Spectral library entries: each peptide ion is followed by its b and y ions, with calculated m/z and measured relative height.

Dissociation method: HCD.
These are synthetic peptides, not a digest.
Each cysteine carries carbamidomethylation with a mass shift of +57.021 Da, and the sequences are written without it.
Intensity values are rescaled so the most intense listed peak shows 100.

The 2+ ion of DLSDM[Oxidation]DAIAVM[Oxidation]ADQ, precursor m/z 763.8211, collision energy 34
147.076 100 y1
229.118 19 b2
262.103 49 y2
316.150 3 b3
333.140 15 y3
431.177 5 b4
480.176 32 y4
578.213 11 b5
579.244 8 y5
650.281 6 y6
693.240 9 b6
764.277 20 b7
877.361 8 b8
948.398 14 b9
1047.466 3 b10

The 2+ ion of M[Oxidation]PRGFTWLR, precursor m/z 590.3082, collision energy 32
175.119 100 y1
245.095 2 b2
288.203 9 y2
401.197 5 b3
446.710 5 b7 2+
468.264 11 y7 2+
474.282 8 y3
516.791 16 y8 2+
575.330 9 y4
605.286 3 b5
706.334 15 b6
722.398 5 y5
779.420 38 y6
892.413 22 b7
1005.497 26 b8

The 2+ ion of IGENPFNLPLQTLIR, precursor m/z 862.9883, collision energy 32
171.113 6 b2
175.119 8 y1
288.203 3 y2
300.155 7 b3
401.287 3 y3
414.198 12 b4
420.769 1 y7 2+
477.311 1 y8 2+
502.335 6 y4
511.251 2 b5
630.393 4 y5
656.393 8 y11 2+
658.320 3 b6
713.414 2 y12 2+
743.477 3 y6
772.362 4 b7
840.530 100 y7
885.446 5 b8
953.614 22 y8
1067.657 22 y9
1214.726 9 y10
1311.778 31 y11
1425.821 2 y12
1554.864 1 y13
1611.885 1 y14

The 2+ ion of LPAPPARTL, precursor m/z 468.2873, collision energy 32
132.102 1 y1
211.144 16 b2
233.150 1 y2
279.174 6 y5 2+
282.181 5 b3
327.700 100 y6 2+
363.219 1 y7 2+
379.234 1 b4
389.251 1 y3
411.745 7 y8 2+
460.288 2 y4
557.341 34 y5
654.393 59 y6
725.430 33 y7
822.483 10 y8

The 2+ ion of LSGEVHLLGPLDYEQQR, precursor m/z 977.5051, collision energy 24
175.119 5 y1
387.187 3 b4
431.236 5 y3
486.256 5 b5
623.315 28 b6
723.342 29 y5
734.881 37 y12 2+
736.399 60 b7
784.415 12 y13 2+
838.369 6 y6
848.936 3 y14 2+
849.483 83 b8
877.447 15 y15 2+
906.504 24 b9
920.963 6 y16 2+
1048.506 36 y8
1105.527 100 y9
1116.641 3 b11
1218.611 50 y10
1231.668 15 b12
1331.695 18 y11
1468.754 9 y12

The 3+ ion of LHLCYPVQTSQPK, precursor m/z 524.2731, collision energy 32
147.113 3 y1
244.166 39 y2
251.150 16 b2
262.636 1 b4 2+
280.656 1 y5 2+
344.168 5 b5 2+
364.234 14 b3
372.224 2 y3
392.694 10 b6 2+
442.228 1 b7 2+
442.745 4 y8 2+
459.256 12 y4
506.258 1 b8 2+
524.265 36 b4
560.304 34 y5
687.328 100 b5
688.362 75 y6
784.381 2 b6
787.431 8 y7
883.449 7 b7
884.484 7 y8
1011.508 1 b8

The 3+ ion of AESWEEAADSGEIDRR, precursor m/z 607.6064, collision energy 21
166.114 3 y2 2+
175.119 1 y1
201.087 32 b2
288.119 7 b3
331.220 2 y2
416.717 2 y7 2+
509.749 7 y9 2+
545.268 14 y10 2+
609.789 27 y11 2+
674.310 53 y12 2+
767.350 28 y13 2+
810.866 100 y14 2+
875.387 4 y15 2+

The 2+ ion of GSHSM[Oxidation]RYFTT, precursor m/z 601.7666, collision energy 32
120.066 49 y1
145.061 9 b2
221.113 50 y2
282.120 47 b3
336.648 9 b6 2+
369.152 21 b4
418.179 41 b7 2+
491.714 49 b8 2+
529.740 72 y8 2+
542.237 27 b9 2+
573.256 13 y9 2+
687.346 19 y5
834.381 22 y6
921.413 100 y7
982.420 16 b8